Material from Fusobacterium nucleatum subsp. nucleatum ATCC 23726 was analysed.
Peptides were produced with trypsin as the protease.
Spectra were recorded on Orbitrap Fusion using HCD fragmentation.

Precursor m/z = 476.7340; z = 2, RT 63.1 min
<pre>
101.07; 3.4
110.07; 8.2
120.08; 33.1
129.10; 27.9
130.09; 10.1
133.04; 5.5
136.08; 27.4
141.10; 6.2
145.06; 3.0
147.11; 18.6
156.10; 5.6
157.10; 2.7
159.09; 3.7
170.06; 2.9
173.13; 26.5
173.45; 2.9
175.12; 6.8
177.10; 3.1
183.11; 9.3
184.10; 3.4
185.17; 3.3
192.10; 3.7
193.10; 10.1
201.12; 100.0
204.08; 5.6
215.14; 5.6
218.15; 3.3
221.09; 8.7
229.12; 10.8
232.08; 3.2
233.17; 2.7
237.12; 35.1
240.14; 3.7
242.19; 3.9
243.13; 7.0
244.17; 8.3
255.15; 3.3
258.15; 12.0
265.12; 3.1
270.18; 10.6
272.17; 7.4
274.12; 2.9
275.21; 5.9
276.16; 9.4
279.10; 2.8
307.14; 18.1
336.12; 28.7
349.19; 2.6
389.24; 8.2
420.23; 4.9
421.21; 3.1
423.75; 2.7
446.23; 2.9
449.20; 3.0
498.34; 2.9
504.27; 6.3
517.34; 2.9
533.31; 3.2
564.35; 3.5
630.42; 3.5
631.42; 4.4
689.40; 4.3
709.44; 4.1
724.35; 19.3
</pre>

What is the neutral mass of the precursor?
(m/z − 1.00728) × 2 = 951.453 Da.

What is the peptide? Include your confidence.
DLGYDLEK (almost certain)

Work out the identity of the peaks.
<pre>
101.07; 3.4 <?>
110.07; 8.2 <?>
120.08; 33.1 <?>
129.10; 27.9 <y1-H2O>
130.09; 10.1 <y1-NH3>
133.04; 5.5 <?>
136.08; 27.4 <immonium Y>
141.10; 6.2 <?>
145.06; 3.0 <?>
147.11; 18.6 <y1>
156.10; 5.6 <?>
157.10; 2.7 <?>
159.09; 3.7 <?>
170.06; 2.9 <?>
173.13; 26.5 <?>
173.45; 2.9 <?>
175.12; 6.8 <?>
177.10; 3.1 <?>
183.11; 9.3 <?>
184.10; 3.4 <?>
185.17; 3.3 <?>
192.10; 3.7 <?>
193.10; 10.1 <?>
201.12; 100.0 <a2>
204.08; 5.6 <?>
215.14; 5.6 <?>
218.15; 3.3 <?>
221.09; 8.7 <?>
229.12; 10.8 <b2>
232.08; 3.2 <?>
233.17; 2.7 <?>
237.12; 35.1 <?>
240.14; 3.7 <?>
242.19; 3.9 <?>
243.13; 7.0 <?>
244.17; 8.3 <?>
255.15; 3.3 <?>
258.15; 12.0 <a3>
265.12; 3.1 <?>
270.18; 10.6 <?>
272.17; 7.4 <?>
274.12; 2.9 <?>
275.21; 5.9 <?>
276.16; 9.4 <y2>
279.10; 2.8 <?>
307.14; 18.1 <?>
336.12; 28.7 <int(GYD)>
349.19; 2.6 <?>
389.24; 8.2 <y3>
420.23; 4.9 <?>
421.21; 3.1 <a4>
423.75; 2.7 <?>
446.23; 2.9 <?>
449.20; 3.0 <b4>
498.34; 2.9 <?>
504.27; 6.3 <y4>
517.34; 2.9 <?>
533.31; 3.2 <?>
564.35; 3.5 <?>
630.42; 3.5 <?>
631.42; 4.4 <?>
689.40; 4.3 <?>
709.44; 4.1 <?>
724.35; 19.3 <y6>
</pre>

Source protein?
DNA-directed RNA polymerase subunit alpha (rpoA, Q8RE44), residues 314 to 321.

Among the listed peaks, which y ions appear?
y1, y2, y3, y4 and y6.

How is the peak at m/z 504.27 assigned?
It is y4 at m/z 504.27: the last 4 residues (DLEK), charge 1+.